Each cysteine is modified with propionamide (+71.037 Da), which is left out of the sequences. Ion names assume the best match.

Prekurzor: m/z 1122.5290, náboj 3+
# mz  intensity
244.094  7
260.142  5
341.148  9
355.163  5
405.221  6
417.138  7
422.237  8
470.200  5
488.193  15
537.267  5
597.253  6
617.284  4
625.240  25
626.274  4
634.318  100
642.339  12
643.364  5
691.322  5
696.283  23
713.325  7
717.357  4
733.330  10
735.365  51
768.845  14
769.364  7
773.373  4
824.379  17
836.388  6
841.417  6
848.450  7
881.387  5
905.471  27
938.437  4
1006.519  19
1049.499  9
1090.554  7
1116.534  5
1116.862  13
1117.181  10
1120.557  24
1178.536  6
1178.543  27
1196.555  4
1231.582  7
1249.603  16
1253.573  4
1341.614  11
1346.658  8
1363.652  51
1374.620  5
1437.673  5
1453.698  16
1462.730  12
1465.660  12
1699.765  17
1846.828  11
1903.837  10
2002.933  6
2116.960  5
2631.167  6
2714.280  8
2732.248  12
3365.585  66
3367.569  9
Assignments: 422.237 (y3), 537.267 (y4), 634.318 (y5), 735.365 (y6), 848.450 (y7), 905.471 (y8), 1006.519 (y9), 1120.557 (y10), 1249.603 (y11), 1363.652 (y12), 1462.730 (y13), 417.138 (b3), 625.240 (b5), 696.283 (b6), 824.379 (b7), 881.387 (b8), 1049.499 (b10), 1178.536 (b11), 1465.660 (b13), 733.330 (b13²⁺), 768.845 (b14²⁺), 1699.765 (b15), 1846.828 (b16), 1903.837 (b17), 2002.933 (b18), 2116.960 (b19), 2631.167 (b24), 2732.248 (b25), 405.221 (y3-NH3), 617.284 (y5-NH3), 717.357 (y6-H2O), 1231.582 (y11-H2O), 2714.280 (b25-H2O), 1116.534 (precursor-H2O³⁺), 1116.862 (precursor-NH3³⁺), 244.094 (int EN), 341.148 (int PDQ), 355.163 (int GPAE)
Potential peptides:
1. (ac)-MENAHAKGPAECLAYFGVNENTGLTPDQFK - 0.99
Elemental formula: C147H221N39O48S2
Theoretical neutral mass: 3364.5493 Da
Precursor error: +4.7 ppm
Explained intensity: 69%
Backbone bonds with an ion: 22 of 29
Order not shown by the fragments: M1-N3, A4-H5, P9-A10, C12-L13, Q28-K30

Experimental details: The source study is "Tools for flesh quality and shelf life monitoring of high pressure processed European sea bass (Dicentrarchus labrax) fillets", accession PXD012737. Source species: Dicentrarchus labrax. Digestion protease: trypsin. Instrument of acquisition: TripleTOF 5600.